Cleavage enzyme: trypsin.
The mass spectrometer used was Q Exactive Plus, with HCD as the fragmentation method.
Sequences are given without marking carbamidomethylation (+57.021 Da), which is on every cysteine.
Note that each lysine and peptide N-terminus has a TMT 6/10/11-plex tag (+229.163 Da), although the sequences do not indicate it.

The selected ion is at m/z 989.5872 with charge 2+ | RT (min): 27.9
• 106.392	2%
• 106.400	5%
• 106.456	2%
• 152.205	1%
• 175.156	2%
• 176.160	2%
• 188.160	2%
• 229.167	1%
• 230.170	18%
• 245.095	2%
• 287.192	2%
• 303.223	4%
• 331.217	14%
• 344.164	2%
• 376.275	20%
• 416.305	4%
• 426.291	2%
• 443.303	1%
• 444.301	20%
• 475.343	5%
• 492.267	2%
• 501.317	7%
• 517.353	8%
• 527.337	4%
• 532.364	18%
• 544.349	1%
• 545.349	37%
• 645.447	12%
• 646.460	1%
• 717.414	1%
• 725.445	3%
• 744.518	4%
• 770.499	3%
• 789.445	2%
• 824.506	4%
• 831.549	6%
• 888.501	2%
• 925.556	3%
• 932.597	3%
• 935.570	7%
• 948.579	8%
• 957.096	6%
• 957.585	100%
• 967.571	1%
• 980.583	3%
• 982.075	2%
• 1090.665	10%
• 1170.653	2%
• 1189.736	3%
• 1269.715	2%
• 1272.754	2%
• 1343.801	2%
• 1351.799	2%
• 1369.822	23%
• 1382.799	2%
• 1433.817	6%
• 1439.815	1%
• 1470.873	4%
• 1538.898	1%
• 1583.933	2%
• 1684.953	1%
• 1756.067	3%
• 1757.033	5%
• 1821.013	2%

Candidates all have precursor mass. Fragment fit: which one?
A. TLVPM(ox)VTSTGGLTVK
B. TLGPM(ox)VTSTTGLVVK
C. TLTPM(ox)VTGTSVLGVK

TLTPM(ox)VTGTSVLGVK, choice C. Tally of matched b and y ions: 4 for A, 6 for B and 15 for C.

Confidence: 0.99
Explained peaks:
m/z 376.275: y1
m/z 475.343: y2
m/z 532.364: y3
m/z 645.447: y4
m/z 744.518: y5
m/z 831.549: y6
m/z 932.597: y7
m/z 1090.665: y9
m/z 1189.736: y10
m/z 1433.817: y12
m/z 717.414: y12(2+)
m/z 331.217: b1
m/z 444.301: b2
m/z 545.349: b3
m/z 888.501: b6
m/z 1369.822: y12-CH4SO
m/z 1470.873: y13-CH4SO
m/z 426.291: b2-H2O
m/z 527.337: b3-H2O
m/z 824.506: b6-CH4SO
m/z 925.556: b7-CH4SO
m/z 1170.653: b10-CH4SO
m/z 1269.715: b11-CH4SO
m/z 1382.799: b12-CH4SO
m/z 1538.898: b14-CH4SO
m/z 303.223: a1
m/z 416.305: a2
m/z 517.353: a3
m/z 957.585: parent-CH4SO(2+)
m/z 980.583: parent-H2O(2+)
m/z 245.095: internal PM(ox)
m/z 344.164: internal PM(ox)V
m/z 230.170: tag ion